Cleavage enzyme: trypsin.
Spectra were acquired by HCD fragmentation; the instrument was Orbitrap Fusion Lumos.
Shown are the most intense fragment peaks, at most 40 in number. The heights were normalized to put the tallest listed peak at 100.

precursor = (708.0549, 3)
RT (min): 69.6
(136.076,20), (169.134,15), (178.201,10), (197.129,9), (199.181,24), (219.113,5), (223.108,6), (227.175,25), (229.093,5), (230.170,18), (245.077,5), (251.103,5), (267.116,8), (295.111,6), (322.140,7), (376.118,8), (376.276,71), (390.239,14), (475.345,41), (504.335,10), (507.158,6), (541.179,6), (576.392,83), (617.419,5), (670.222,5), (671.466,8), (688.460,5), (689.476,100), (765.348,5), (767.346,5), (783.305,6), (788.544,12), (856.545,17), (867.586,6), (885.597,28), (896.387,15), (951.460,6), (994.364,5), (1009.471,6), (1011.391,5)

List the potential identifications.
ILYMMDEINNPVLTVK[TMT6plex] (secure)

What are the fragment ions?
376.276 → y1
475.345 → y2
576.392 → y3
689.476 → y4
788.544 → y5
885.597 → y6
227.175 → b2
390.239 → b3
767.346 → b6
896.387 → b7
1009.471 → b8
671.466 → y4-H2O
867.586 → y6-H2O
199.181 → a2
169.134 → internal PV-CO
197.129 → internal PV
229.093 → internal NN
245.077 → internal DE
267.116 → internal YM-CO
295.111 → internal YM
376.118 → internal MDE
507.158 → internal MMDE
541.179 → internal YMMD
136.076 → immonium Y
230.170 → intact tag

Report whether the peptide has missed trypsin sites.
No.

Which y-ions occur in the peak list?
y1, y2, y3, y4, y5 and y6.

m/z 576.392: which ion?
Ion: y3. m/z: 576.392. Corresponds to the last 3 residues (TVK), charge 1+.